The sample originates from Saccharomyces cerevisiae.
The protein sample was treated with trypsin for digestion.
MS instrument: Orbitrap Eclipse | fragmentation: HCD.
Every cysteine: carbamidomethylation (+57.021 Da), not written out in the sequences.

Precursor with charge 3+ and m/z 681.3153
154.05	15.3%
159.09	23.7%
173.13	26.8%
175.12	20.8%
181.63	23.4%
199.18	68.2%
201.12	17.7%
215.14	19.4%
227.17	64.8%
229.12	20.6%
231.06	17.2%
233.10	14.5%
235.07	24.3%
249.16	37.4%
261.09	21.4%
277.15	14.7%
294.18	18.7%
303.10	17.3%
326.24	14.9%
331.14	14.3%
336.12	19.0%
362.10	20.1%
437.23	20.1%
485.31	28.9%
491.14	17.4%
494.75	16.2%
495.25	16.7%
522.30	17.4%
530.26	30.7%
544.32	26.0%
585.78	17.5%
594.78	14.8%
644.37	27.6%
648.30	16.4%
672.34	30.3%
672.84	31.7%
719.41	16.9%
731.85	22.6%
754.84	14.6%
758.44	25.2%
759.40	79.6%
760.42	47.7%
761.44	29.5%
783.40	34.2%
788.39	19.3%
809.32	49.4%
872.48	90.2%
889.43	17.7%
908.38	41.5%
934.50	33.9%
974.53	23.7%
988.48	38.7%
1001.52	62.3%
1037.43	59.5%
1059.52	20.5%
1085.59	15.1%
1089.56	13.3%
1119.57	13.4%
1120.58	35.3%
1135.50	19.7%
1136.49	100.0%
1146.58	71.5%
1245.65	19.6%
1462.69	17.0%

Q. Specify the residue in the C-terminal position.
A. It is lysine (K).

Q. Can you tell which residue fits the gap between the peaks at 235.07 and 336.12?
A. It works out to 101.05, which fits threonine (T) (residue mass 101.05).

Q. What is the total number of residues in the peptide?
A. Length: 18 residues.

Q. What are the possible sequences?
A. SM(+15.99)TMIGCVGDTDTIHLFK
Certainty: 98%
Competing matches: none close

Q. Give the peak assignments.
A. 235.07 = b2; 277.15 = y2-NH3; 294.18 = y2; 336.12 = b3; 544.32 = y4; 731.85 = y13 2+; 788.39 = y14 2+; 974.53 = y8; 1089.56 = y9; 1146.58 = y10; 1245.65 = y11; 1462.69 = y13